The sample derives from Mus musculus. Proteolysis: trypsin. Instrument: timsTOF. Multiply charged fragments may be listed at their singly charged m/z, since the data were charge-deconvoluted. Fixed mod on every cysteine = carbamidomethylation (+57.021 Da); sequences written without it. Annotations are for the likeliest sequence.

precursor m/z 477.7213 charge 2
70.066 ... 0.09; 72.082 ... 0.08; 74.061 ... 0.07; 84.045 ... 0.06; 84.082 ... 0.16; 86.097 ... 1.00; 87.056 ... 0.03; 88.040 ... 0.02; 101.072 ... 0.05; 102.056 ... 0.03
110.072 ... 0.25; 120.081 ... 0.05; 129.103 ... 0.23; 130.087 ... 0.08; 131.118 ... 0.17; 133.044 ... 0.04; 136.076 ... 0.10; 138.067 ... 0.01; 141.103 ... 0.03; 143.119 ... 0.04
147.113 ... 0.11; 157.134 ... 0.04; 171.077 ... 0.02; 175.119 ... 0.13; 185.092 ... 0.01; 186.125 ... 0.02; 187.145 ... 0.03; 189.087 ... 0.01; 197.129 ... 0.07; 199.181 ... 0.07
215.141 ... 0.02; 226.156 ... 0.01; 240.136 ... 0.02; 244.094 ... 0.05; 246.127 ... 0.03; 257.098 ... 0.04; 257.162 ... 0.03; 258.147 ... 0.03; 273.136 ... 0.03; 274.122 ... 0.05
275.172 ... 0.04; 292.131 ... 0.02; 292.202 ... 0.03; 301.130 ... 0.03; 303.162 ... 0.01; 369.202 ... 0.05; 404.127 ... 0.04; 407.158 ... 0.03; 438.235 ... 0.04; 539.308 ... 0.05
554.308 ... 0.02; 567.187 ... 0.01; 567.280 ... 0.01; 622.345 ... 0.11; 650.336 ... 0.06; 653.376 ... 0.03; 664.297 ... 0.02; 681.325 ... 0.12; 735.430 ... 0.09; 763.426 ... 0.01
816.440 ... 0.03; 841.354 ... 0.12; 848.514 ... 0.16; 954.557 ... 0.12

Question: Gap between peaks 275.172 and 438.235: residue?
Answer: For a gap of 163.063, the match is tyrosine (Y), with residue mass 163.063.

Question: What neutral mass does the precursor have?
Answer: With 1.00728 as the proton mass, (m/z − 1.00728) × 2 = 953.428 Da.

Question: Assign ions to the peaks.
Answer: [(84.045, "imm(E-H2O)"), (84.082, "imm(K-NH3)"), (86.097, "imm(L/I)"), (87.056, "imm(N)"), (101.072, "imm(Q)"), (102.056, "imm(E)"), (129.103, "y1-H2O+"), (130.087, "y1-NH3+"), (133.044, "imm(C(cam))"), (136.076, "imm(Y)"), (147.113, "y1+"), (246.127, "a2+"), (257.162, "y2-H2O+"), (258.147, "y2-NH3+"), (274.122, "b2+"), (275.172, "y2+"), (404.127, "int. CNE"), (407.158, "int. NEY"), (438.235, "y3+"), (567.187, "int. CNEY"), (567.280, "y4+"), (664.297, "y5-NH3+"), (681.325, "y5+"), (841.354, "y6+")]

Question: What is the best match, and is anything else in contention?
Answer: LCNEYQK
Estimated confidence: firm, 99%